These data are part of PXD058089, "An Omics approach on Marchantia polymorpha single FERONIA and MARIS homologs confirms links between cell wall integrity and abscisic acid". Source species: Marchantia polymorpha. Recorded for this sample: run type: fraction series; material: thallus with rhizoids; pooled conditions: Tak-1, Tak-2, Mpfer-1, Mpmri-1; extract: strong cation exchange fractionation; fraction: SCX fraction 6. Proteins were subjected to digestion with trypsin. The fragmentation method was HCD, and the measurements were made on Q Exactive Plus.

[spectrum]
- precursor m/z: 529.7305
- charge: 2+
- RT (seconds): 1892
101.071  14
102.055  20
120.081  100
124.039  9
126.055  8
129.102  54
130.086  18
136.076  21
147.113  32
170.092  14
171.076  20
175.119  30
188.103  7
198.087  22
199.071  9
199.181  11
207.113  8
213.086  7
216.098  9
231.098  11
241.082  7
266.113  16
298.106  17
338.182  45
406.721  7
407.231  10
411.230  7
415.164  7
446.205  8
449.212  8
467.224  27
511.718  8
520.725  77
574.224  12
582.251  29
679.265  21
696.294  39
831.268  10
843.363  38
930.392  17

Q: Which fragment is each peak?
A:
101.07: a1
102.06: immonium E
120.08: immonium F
136.08: immonium Y
175.12: y1
188.10: a2
198.09: b2-H2O
199.07: b2-NH3
216.10: b2
338.18: y2
449.21: y3-H2O
467.22: y3
520.73: precursor-H2O++
574.22: b5-H2O
582.25: y4
679.27: y5-NH3
696.29: y5
843.36: y6
930.39: y7

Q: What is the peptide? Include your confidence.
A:
#1 QSFNDEYR 0.99

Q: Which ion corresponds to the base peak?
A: The signal at m/z 120.081 is annotated immonium F: the immonium ion of phenylalanine.

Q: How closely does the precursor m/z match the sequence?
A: Taking 529.7305 as the calculated m/z, the error equals 0.0 ppm.

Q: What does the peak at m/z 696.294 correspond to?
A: It is y5 at m/z 696.294: the last 5 residues (NDEYR), charge 1+.